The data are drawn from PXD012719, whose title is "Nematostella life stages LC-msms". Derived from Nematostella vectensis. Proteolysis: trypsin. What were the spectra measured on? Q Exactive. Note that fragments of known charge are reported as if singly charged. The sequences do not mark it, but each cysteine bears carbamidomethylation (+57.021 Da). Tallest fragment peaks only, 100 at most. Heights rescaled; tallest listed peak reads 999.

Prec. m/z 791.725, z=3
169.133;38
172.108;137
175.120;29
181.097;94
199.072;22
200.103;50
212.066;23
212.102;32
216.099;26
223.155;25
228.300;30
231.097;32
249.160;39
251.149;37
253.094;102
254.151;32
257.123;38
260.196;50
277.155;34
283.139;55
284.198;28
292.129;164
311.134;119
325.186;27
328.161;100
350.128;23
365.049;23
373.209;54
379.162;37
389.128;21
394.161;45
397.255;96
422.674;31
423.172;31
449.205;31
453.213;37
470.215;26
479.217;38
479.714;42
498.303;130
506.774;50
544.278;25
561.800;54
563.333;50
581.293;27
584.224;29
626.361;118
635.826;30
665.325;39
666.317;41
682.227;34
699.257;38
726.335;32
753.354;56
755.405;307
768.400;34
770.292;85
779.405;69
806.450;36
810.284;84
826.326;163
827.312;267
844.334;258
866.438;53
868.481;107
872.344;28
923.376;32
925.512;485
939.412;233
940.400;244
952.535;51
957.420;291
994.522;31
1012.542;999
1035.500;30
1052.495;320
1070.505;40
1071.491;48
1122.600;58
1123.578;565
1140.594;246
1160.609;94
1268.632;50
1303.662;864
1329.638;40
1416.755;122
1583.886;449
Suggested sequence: QAGACNNAGLIYQSGIEQTHIK, 0.99
Formula: C100H161N31O34S
Matched intensity: 74%
Cleavages seen: 15 of 21
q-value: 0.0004
Annotated peaks:
m/z 260.196: y_2
m/z 397.255: y_3
m/z 498.303: y_4
m/z 626.361: y_5
m/z 755.405: y_6
m/z 868.481: y_7
m/z 925.512: y_8
m/z 1012.542: y_9
m/z 506.774: y_9++
m/z 1140.594: y_10
m/z 1303.662: y_11
m/z 1416.755: y_12
m/z 200.103: b_2
m/z 257.123: b_3
m/z 328.161: b_4
m/z 844.334: b_9
m/z 957.420: b_10
m/z 1070.505: b_11
m/z 994.522: y_9-H2O
m/z 1123.578: y_10-NH3
m/z 561.800: y_10-H2O++
m/z 311.134: b_4-NH3
m/z 584.224: b_6-H2O
m/z 699.257: b_7-NH3
m/z 770.292: b_8-NH3
m/z 826.326: b_9-H2O
m/z 827.312: b_9-NH3
m/z 939.412: b_10-H2O
m/z 940.400: b_10-NH3
m/z 1052.495: b_11-H2O
m/z 172.108: a_2
m/z 216.099: internal QS
m/z 223.155: internal HI-CO
m/z 249.160: internal IY-CO
m/z 251.149: internal HI
m/z 277.155: internal IY
m/z 284.198: internal GLI
m/z 292.129: internal YQ
m/z 379.162: internal YQS